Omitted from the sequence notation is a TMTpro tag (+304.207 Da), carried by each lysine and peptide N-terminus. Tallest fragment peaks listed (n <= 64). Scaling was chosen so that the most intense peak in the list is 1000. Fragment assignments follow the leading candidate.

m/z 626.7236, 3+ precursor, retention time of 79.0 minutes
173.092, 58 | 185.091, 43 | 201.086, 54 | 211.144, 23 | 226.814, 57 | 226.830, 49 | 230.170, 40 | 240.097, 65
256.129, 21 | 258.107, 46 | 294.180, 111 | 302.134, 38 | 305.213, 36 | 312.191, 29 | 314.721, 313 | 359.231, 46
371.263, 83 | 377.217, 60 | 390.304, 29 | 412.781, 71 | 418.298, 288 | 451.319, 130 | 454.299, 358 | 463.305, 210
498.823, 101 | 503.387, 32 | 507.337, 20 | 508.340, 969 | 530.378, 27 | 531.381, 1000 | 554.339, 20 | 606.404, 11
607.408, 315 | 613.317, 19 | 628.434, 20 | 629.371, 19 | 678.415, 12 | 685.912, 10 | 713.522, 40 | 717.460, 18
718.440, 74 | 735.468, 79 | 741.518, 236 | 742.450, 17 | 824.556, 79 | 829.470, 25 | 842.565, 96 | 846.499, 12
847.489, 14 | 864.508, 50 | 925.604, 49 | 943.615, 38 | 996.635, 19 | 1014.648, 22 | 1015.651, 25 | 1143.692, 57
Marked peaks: 451.32 (y1), 508.34 (y2), 607.41 (y3), 735.47 (y4), 864.51 (y5), 418.30 (b1), 531.38 (b2), 628.43 (b3), 741.52 (b4), 842.57 (b5), 943.62 (b6), 1014.65 (b7), 1143.69 (b8), 717.46 (y4-H2O), 718.44 (y4-NH3), 846.50 (y5-H2O), 847.49 (y5-NH3), 824.56 (b5-H2O), 925.60 (b6-H2O), 996.64 (b7-H2O), 390.30 (a1), 503.39 (a2), 713.52 (a4), 173.09 (TA internal), 201.09 (AE internal), 211.14 (IP internal), 240.10 (EQ-H2O internal), 258.11 (EQ internal), 294.18 (PLT-H2O internal), 302.13 (TAE internal), 312.19 (PLT internal), 613.32 (PLTTAE internal), 305.21 (whole tag), 1015.65 (b7 isotope)
Putative IDs:
#1 LIPLTTAEQVGK: confident, 99%
Calculated monoisotopic mass: 1877.1483 Da
Matched intensity: 72%
Cleavages seen: 11 of 11
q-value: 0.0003
Observed mass: 1877.149 Da

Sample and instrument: Proteolysis was carried out with trypsin. These spectra were measured on Orbitrap Fusion Lumos.